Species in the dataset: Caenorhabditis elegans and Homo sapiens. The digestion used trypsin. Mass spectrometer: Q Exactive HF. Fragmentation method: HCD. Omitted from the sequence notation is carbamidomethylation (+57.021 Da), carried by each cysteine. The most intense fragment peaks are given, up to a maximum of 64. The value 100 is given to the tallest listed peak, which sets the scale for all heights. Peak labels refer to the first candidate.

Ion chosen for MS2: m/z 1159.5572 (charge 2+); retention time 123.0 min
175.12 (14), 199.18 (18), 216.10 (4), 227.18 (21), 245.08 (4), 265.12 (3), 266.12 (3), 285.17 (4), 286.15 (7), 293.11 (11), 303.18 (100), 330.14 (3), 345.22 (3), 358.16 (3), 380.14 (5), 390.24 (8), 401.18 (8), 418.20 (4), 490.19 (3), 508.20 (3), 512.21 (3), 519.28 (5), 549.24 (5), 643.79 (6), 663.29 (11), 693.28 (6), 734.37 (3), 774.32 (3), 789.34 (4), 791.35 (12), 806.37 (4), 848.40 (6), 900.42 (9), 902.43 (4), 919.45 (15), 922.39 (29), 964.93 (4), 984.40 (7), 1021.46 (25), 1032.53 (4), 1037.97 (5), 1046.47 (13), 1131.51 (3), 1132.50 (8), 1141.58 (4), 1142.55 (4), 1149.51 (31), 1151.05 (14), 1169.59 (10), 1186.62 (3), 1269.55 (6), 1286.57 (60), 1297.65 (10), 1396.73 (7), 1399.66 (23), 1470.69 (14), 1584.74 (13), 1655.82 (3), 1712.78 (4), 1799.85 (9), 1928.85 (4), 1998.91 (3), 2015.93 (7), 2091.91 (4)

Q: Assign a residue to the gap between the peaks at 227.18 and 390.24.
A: Taking the difference yields 163.06, in agreement with tyrosine (Y), residue mass 163.06.

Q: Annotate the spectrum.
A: y1 at 175.12 | y2 at 303.18 | y3 at 418.20 | y4 at 549.24 | y5 at 663.29 | y6 at 791.35 | y7 at 922.39 | y8 at 1021.46 | y9 at 1149.51 | y10 at 1286.57 | y10 2+ at 643.79 | y11 at 1399.66 | y12 at 1470.69 | y13 at 1584.74 | y14 at 1712.78 | y15 at 1799.85 | y15 2+ at 900.42 | y16 at 1928.85 | y16 2+ at 964.93 | y17 at 2091.91 | y17 2+ at 1046.47 | b2 at 227.18 | b3 at 390.24 | b4 at 519.28 | b6 at 734.37 | b8 at 919.45 | b9 at 1032.53 | b10 at 1169.59 | b11 at 1297.65 | b12 at 1396.73 | b14 at 1655.82 | b17 at 2015.93 | y2-H2O at 285.17 | y2-NH3 at 286.15 | y3-NH3 at 401.18 | y6-NH3 at 774.32 | y9-H2O at 1131.51 | y9-NH3 at 1132.50 | y10-NH3 at 1269.55 | y14-NH3 2+ at 848.40 | y17-NH3 2+ at 1037.97 | b8-NH3 at 902.43 | b17-NH3 at 1998.91 | a2 at 199.18 | precursor-NH3 2+ at 1151.05 | internal SQ at 216.10 | internal YE-CO at 265.12 | internal HQ at 266.12 | internal YE at 293.11 | internal SQN at 330.14 | internal YES at 380.14 | internal YESQ at 508.20

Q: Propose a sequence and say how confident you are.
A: LIYESQNAIHQVMQNMDQR (high, 99%)

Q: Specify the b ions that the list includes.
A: b2, b3, b4, b6, b8, b9, b10, b11, b12, b14 and b17.

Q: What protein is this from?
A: ERGIC-53-like protein (ile-1, G5EDE8, Caenorhabditis elegans), residues 319 to 337.

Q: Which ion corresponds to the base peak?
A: The identity of the m/z 303.18 peak is y2: the last 2 residues (QR), charge 1+.

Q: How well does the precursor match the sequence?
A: The m/z should be 1159.5544 in theory, so the error is +2.4 ppm.